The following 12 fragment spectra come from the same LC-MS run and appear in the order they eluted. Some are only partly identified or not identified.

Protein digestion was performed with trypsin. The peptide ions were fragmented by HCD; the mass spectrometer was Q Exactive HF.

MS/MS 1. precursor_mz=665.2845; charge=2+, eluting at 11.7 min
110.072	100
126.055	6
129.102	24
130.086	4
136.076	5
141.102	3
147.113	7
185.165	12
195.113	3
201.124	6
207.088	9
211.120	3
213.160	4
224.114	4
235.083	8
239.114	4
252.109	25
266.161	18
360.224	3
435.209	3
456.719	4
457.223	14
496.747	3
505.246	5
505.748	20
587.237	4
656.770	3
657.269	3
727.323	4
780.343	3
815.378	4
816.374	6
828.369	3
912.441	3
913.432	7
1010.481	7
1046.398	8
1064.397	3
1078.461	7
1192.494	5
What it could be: no peptide assigned

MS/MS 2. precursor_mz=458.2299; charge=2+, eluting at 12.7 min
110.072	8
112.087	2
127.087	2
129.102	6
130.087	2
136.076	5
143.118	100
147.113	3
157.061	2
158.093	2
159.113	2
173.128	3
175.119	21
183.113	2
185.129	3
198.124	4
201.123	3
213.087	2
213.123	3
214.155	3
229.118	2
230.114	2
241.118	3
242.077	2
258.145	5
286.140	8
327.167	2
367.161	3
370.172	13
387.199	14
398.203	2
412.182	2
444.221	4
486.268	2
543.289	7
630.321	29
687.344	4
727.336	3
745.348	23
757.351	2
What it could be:
- (cam)-LDSGVPDR (more likely than not)
Ion assignments: 143.12 [a1]; 630.32 [y6]; 745.35 [y7]; 175.12 [y1]; 387.20 [y3]; 370.17 [y3-NH3]; 286.14 [b2]; 543.29 [y5]; 258.15 [a2]; 727.34 [y7-H2O]; 158.09 [y1-NH3]; 213.09 [internal-PD]; 412.18 [b4-H2O]; 486.27 [y4]; 112.09 [Imm-R-NH3]

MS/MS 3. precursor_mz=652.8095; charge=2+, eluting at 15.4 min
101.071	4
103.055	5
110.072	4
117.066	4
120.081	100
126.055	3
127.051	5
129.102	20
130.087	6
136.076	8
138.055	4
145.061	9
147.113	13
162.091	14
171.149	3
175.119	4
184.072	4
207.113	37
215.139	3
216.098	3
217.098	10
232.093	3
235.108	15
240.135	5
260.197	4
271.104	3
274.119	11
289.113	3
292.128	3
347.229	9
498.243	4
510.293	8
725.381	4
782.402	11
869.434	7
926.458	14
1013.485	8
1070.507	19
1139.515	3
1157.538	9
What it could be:
- FSGSGSGSQYSLK (more likely than not)
Ion assignments: 120.08 [Imm-F]; 207.11 [a2]; 129.10 [y1-H2O]; 1070.51 [y11]; 235.11 [b2]; 926.46 [y9]; 147.11 [y1]; 782.40 [y7]; 274.12 [b3-H2O]; 217.10 [b2-H2O]; 145.06 [internal-SG]; 347.23 [y3]; 1157.54 [y12]; 1013.49 [y10]; 510.29 [y4]; 136.08 [Imm-Y]; 869.43 [y8]; 130.09 [y1-NH3]; 127.05 [internal-SG-H2O]; 260.20 [y2]; 725.38 [y6]; 498.24 [y10-H2O(2+)]; 117.07 [internal-SG-CO]; 101.07 [Imm-Q]; 232.09 [internal-SGS]; 216.10 [internal-SQ]; 289.11 [internal-SGSG]; 292.13 [b3]

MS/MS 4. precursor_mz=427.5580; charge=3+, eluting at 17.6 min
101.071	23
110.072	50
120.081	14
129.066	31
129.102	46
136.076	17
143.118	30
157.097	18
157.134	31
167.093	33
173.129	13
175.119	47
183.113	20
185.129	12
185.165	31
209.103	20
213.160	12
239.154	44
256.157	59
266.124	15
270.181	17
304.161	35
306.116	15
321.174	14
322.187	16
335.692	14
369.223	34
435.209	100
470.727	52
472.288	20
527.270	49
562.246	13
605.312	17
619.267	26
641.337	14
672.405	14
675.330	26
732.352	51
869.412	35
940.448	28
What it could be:
- AGVLAHLE(cam)EER (less likely)
- AGVLAHLEE(cam)ER (less likely)
- AGVLAH(cam)LEEER (less likely)
The doubt is over which residue is modified.
Ion assignments (first sequence): 435.21 [y6(2+)]; 470.73 [y7(2+)]; 732.35 [y5]; 110.07 [Imm-H]; 527.27 [y8(2+)]; 175.12 [y1]; 129.10 [internal-GV-CO]; 869.41 [y6]; 304.16 [y2]; 185.17 [internal-VL-CO]; 157.13 [internal-LA-CO]; 129.07 [b2]; 940.45 [y7]; 619.27 [y4]; 101.07 [a2]; 209.10 [internal-AH]; 157.10 [internal-GV]; 605.31 [y10(2+)]; 270.18 [internal-GVL]; 322.19 [internal-LAH]; 185.13 [internal-LA]; 213.16 [internal-VL]

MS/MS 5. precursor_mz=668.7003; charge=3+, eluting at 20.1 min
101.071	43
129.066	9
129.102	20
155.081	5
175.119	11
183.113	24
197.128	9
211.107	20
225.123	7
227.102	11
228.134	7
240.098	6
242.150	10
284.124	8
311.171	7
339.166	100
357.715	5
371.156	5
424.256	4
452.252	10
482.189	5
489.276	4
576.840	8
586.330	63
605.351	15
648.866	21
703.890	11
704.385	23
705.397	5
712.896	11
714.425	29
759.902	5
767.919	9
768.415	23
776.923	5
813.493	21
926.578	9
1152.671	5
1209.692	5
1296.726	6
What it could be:
- QVQLQQ(-nh3)PGAELVRPGSSVK (less likely)
- QVQLQ(-nh3)QPGAELVRPGSSVK (less likely)
- QVQ(-nh3)LQQPGAELVRPGSSVK (less likely)
The doubt is over which residue is modified.
Ion assignments (first sequence): 339.17 [b3-NH3]; 101.07 [a1]; 704.39 [y14(2+)]; 768.42 [y15(2+)]; 648.87 [y13(2+)]; 129.10 [y1-H2O]; 211.11 [b2-NH3]; 242.15 [internal-QL]; 452.25 [b4-NH3]; 129.07 [internal-GA]; 228.13 [b2]; 240.10 [internal-QQ(-nh3)]; 1296.73 [y13]; 759.90 [y15-NH3(2+)]; 155.08 [internal-PG]

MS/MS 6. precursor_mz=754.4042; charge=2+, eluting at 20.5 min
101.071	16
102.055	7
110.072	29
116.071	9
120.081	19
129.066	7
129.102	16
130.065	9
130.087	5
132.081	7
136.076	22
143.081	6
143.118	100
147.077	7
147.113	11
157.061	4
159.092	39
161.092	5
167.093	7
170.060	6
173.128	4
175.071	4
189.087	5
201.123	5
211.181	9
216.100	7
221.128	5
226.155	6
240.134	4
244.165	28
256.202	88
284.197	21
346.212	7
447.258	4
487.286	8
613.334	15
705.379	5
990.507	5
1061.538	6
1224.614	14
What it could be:
- (cam)-LIYATSSLDSGVPK (less likely)
Ion assignments: 143.12 [a1]; 256.20 [a2]; 244.17 [y2]; 136.08 [Imm-Y]; 284.20 [b2]; 129.10 [y1-H2O]; 1224.61 [y12]; 147.11 [y1]; 487.29 [y5]; 147.08 [internal-SS-CO]; 1061.54 [y11]; 226.16 [y2-H2O]; 201.12 [internal-SL]; 130.09 [y1-NH3]; 189.09 [internal-TS]; 990.51 [y10]; 161.09 [internal-TS-CO]; 447.26 [b3]; 157.06 [internal-SS-H2O]; 173.13 [internal-SL-CO]; 175.07 [internal-SS]

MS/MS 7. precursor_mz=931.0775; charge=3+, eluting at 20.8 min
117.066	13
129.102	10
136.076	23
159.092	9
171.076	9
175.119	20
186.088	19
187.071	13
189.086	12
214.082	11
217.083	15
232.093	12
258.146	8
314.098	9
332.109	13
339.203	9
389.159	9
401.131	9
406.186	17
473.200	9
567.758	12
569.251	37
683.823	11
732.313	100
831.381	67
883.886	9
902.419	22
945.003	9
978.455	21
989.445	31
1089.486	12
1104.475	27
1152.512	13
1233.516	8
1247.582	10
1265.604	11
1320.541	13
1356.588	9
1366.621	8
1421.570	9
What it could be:
- STSTAYM(ox)ELSSLRPEDTATYYC(cam)AR with an M+2 precursor (about even)
- KSTSSSSSVSSGDESVSSSSSSSSDHRR (less likely)
More than one peptide fits the precursor and some of the fragments.
Ion assignments (first sequence): 732.31 [y5]; 569.25 [y4]; 136.08 [Imm-Y]; 175.12 [y1]; 406.19 [y3]; 189.09 [b2]; 171.08 [b2-H2O]; 389.16 [y3-NH3]

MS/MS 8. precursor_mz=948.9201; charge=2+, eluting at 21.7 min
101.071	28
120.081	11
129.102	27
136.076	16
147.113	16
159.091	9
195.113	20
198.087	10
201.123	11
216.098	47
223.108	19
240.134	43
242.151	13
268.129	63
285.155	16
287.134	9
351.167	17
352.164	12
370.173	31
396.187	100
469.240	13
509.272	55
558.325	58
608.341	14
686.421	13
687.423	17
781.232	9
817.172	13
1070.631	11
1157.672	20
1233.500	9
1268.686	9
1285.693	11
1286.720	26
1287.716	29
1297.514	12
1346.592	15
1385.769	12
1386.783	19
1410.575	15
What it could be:
- NTATVLD(-h2o)SDGSYFM(ox)YSK (less likely)
- NTATVLDSD(-h2o)GSYFM(ox)YSK (less likely)
The doubt is over which residue is modified.
Ion assignments (first sequence): 216.10 [b2]; 370.17 [b4-H2O]; 129.10 [y1-H2O]; 136.08 [Imm-Y]; 147.11 [y1]; 1346.59 [y12-CH4SO]; 1410.58 [y12]; 469.24 [b5-H2O]; 1297.51 [y11]; 120.08 [Imm-F]; 198.09 [b2-H2O]; 1233.50 [y11-CH4SO]; 287.13 [b3]

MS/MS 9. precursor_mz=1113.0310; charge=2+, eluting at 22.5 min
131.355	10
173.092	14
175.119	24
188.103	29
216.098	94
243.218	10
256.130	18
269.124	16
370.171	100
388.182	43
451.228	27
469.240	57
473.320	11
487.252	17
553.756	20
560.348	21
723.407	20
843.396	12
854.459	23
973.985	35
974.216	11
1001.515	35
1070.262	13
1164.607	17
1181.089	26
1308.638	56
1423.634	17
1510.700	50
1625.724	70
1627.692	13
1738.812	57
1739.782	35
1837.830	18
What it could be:
- NTATVLDSDGSYFMYSK(cam)LR (more likely than not)
Ion assignments: 370.17 [b4-H2O]; 216.10 [b2]; 1625.72 [y13]; 1738.81 [y14]; 469.24 [b5-H2O]; 1308.64 [y10]; 1510.70 [y12]; 388.18 [b4]; 1001.52 [y7]; 188.10 [a2]; 175.12 [y1]; 854.46 [y6]; 560.35 [y4]; 723.41 [y5]; 487.25 [b5]; 269.12 [b3-H2O]; 173.09 [internal-TA]; 473.32 [y3]

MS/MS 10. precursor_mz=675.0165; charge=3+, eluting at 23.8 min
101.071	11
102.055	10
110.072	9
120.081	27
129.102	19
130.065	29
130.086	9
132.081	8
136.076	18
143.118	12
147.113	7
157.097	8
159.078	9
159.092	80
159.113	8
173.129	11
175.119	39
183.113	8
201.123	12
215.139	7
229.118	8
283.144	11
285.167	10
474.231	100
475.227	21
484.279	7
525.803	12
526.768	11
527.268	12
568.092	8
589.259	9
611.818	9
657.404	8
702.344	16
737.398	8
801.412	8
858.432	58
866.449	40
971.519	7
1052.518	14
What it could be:
- QRPGQGLEWIGVINPGSGGT (highly likely)
PTMs: none; Intensity explained: 47%; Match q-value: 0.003
Ion assignments: 159.09 [Imm-W]; 858.43 [y10]; 866.45 [b8]; 129.10 [internal-GV-CO]; 702.34 [y8]; 1052.52 [b9]; 527.27 [b9(2+) iso1]; 101.07 [a1]; 526.77 [b9(2+)]; 285.17 [b2]; 102.06 [y1-H2O]; 159.08 [y2-H2O]; 611.82 [b11(2+)]; 589.26 [y7]; 157.10 [internal-GV]; 737.40 [b7]; 801.41 [y9]; 971.52 [y11]

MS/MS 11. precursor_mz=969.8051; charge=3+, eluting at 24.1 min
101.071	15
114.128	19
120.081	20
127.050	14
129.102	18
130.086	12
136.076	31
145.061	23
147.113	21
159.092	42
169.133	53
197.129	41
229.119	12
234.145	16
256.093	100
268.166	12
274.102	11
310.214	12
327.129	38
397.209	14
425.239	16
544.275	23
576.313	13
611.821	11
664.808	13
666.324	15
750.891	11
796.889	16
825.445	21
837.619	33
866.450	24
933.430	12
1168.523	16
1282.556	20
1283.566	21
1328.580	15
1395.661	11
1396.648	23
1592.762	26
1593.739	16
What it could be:
- QRPGQGLEWIGEIDPSDSYLNYNQK (about even)
Ion assignments: 159.09 [Imm-W]; 136.08 [Imm-Y]; 866.45 [b8]; 147.11 [y1]; 129.10 [y1-H2O]; 666.32 [y5]; 101.07 [a1]; 664.81 [y11(2+)]; 130.09 [y1-NH3]; 611.82 [b11(2+)]

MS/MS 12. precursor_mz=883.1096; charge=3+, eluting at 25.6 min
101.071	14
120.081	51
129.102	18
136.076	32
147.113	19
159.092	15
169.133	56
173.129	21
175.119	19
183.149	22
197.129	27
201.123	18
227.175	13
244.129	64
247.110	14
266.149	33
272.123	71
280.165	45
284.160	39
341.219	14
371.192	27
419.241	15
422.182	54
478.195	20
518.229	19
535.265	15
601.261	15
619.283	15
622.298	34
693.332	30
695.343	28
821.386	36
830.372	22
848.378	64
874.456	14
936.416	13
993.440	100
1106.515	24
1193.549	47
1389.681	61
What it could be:
- (carb)-DIVM(ox)TQTPLSLPVSLGDQASISC(cam)R (highly likely)
PTMs: carbamylation on the N-terminus, oxidation on M4 and carbamidomethylation on C23; Intensity explained: 79%; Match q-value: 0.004
Ion assignments: 993.44 [y9]; 272.12 [b2]; 848.38 [b7]; 244.13 [a2]; 1389.68 [y13]; 169.13 [internal-PV-CO]; 422.18 [y3]; 1193.55 [y11]; 284.16 [internal-PVS]; 821.39 [y7]; 622.30 [y5]; 266.15 [internal-PVS-H2O]; 693.33 [y6]; 695.34 [y13(2+)]; 371.19 [b3]; 197.13 [internal-PV]; 1106.52 [y10]; 830.37 [b7-H2O]; 173.13 [internal-LS-CO]; 478.20 [internal-M(ox)TQT]; 518.23 [b4]; 175.12 [y1]; 201.12 [internal-LS]; 619.28 [b5]; 601.26 [b5-H2O]; 535.27 [y4]; 247.11 [internal-VM(ox)]; 101.07 [Imm-Q]; 936.42 [y8]